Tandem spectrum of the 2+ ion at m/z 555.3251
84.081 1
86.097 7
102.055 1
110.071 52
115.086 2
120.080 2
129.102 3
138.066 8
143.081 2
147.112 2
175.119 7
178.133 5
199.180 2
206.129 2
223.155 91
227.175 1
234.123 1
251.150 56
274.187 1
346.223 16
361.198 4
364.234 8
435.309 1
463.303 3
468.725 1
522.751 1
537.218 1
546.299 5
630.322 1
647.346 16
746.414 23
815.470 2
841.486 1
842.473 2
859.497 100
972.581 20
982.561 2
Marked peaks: 175.12 is y1 | 274.19 is y2 | 546.30 is y5 | 647.35 is y6 | 746.41 is y7 | 859.50 is y8 | 972.58 is y9 | 251.15 is b2 | 364.23 is b3 | 463.30 is b4 | 630.32 is y6-NH3 | 841.49 is y8-H2O | 842.47 is y8-NH3 | 346.22 is b3-H2O | 223.16 is a2 | 435.31 is a4 | 199.18 is int. IL-CO | 227.18 is int. IL | 86.10 is imm L/I | 110.07 is imm H
Proposed peptide: HILVTGNTVR
Probability correct: 99%
Modifications: none | Backbone bonds with an ion: 7 of 9 | Observed mass: 1108.636 Da | Residues the ladder does not order: G6-T8

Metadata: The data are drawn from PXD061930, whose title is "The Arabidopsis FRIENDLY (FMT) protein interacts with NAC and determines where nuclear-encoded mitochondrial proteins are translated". The sample derives from Arabidopsis thaliana. Experimental condition: material: seedlings; time: 8 days growth, 6 h biotin labelling; medium: liquid medium; extract: streptavidin-purified biotinylated proteins, on-bead trypsin digest. Digested with trypsin. The experiment used Q Exactive Plus as its mass spectrometer.